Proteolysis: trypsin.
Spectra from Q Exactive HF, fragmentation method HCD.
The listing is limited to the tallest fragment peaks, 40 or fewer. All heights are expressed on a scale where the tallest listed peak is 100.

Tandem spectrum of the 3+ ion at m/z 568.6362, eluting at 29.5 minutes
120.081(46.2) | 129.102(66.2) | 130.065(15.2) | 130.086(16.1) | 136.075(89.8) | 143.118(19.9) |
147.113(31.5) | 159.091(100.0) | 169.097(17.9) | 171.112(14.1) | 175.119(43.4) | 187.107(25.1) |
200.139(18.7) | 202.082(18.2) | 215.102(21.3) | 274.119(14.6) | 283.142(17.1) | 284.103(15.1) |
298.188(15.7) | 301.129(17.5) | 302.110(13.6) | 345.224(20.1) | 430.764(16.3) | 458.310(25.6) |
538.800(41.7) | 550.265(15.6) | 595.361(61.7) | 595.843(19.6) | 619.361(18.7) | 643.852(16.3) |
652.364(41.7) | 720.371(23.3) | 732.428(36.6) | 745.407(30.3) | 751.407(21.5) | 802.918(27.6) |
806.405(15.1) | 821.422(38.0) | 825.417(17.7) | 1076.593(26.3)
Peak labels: 159.09 Imm-W, 595.36 y5, 175.12 y1, 538.80 y9 2+, 652.36 y11 2+, 732.43 y6, 745.41 y12 2+, 802.92 y13 2+, 1076.59 y9, 458.31 y4, 187.11 a2, 215.10 b2, 345.22 y3, 143.12 internal AV-CO, 301.13 internal WN, 430.76 y7 2+, 643.85 y11-NH3 2+, 298.19 y5 2+, 171.11 internal AV
Peptide call: VDWNITDKHHLAVR (confidence 99%)
PTMs: none; Molecular formula: C76H118N24O21; Calculated monoisotopic mass: 1702.8903 Da; Explained intensity: 52%; Neutral mass: 1702.887 Da; Order not fixed by the main ion series: N4-I5, T6-D7, A12-V13